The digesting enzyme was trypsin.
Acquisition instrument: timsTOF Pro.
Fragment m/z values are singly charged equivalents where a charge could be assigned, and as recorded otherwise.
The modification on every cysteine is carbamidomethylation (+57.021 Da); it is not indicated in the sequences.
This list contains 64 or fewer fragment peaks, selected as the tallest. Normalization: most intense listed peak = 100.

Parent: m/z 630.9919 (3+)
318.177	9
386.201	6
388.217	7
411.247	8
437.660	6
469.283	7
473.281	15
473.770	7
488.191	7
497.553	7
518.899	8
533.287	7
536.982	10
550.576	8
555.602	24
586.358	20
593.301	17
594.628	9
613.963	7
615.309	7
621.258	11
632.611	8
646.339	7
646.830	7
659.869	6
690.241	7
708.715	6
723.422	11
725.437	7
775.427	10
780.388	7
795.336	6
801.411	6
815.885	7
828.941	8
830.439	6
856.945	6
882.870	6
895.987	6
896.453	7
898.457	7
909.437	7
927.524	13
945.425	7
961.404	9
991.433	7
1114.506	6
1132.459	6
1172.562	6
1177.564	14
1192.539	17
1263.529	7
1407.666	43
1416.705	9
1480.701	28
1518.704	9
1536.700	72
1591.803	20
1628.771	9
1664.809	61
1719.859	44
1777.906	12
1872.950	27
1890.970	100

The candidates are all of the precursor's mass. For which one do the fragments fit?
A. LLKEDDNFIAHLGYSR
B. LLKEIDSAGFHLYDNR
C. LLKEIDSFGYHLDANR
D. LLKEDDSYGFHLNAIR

D, i.e. LLKEDDSYGFHLNAIR. How many b and y ions does each candidate match? 5 for A, 5 for B, 5 for C and 10 for D.

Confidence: confident
Peak labels: y4 473.281 | y5 586.358 | y6 723.422 | y8 927.524 | y11^2 646.830 | y12 1407.666 | y13 1536.700 | y14 1664.809 | y15 1777.906 | y15^3 593.301 | b7 801.411 | y13-H2O 1518.704 | precursor 1890.970